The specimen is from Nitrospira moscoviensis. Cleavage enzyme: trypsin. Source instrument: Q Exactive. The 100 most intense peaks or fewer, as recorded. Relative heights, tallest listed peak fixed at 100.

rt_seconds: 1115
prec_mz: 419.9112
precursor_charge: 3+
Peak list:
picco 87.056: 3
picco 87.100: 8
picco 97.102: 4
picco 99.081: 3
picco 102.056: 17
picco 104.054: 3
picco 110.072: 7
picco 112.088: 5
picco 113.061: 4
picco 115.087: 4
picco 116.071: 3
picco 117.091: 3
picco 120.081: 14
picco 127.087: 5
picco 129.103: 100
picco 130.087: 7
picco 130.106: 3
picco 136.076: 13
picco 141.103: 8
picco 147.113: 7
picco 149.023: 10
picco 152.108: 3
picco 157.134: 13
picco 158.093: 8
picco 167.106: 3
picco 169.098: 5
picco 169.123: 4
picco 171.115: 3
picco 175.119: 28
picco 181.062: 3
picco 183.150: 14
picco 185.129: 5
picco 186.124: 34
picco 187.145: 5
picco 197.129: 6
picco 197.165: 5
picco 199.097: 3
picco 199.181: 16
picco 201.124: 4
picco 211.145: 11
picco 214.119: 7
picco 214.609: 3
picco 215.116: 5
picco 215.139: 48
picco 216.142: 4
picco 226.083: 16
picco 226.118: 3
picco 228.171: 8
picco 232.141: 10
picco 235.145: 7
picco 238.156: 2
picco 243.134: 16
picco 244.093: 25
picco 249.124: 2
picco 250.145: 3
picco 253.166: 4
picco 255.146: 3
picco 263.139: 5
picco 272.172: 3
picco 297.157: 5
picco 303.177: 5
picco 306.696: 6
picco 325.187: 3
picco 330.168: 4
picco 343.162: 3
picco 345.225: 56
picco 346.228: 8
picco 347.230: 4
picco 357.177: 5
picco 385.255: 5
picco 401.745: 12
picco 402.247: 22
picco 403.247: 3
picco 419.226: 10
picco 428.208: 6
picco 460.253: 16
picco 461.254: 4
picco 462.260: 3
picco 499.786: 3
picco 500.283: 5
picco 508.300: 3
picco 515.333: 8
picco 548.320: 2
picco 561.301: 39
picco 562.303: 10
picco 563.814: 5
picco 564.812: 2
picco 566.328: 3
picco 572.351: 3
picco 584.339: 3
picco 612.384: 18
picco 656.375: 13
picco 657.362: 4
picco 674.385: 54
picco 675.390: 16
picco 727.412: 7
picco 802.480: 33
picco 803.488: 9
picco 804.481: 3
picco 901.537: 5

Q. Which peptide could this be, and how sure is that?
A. LENVKLTDLGR
Probability correct: 0.99

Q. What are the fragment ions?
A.
- y1, 175.119
- y2, 232.141
- y3, 345.225
- y4, 460.253
- y5, 561.301
- y6, 674.385
- y7, 802.480
- y7++, 401.745
- y9++, 508.300
- b2, 243.134
- b3, 357.177
- b5, 584.339
- y1-NH3, 158.093
- y2-NH3, 215.116
- y6-H2O, 656.375
- y6-NH3, 657.362
- y9-NH3++, 499.786
- y10-H2O++, 563.814
- b5-H2O, 566.328
- a2, 215.139
- LTD internal, 330.168
- ENV internal, 343.162
- immonium N, 87.056
- immonium E, 102.056
- immonium R-NH3, 112.088
- a2 iso1, 216.142
- y3 iso1, 346.228
- y3 iso2, 347.230
- y4 iso1, 461.254
- y5 iso1, 562.303
- y6 iso1, 675.390
- y7 iso1, 803.488

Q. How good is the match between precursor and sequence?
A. Calculation gives m/z 419.9102, hence an error of +2.3 ppm.

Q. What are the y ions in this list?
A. y1, y2, y3, y4, y5, y6, y7 and y9.

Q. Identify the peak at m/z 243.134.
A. The ion at m/z 243.134 is b2, corresponding to the first 2 residues (LE), charge 1+.

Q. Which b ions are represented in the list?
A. b2, b3 and b5.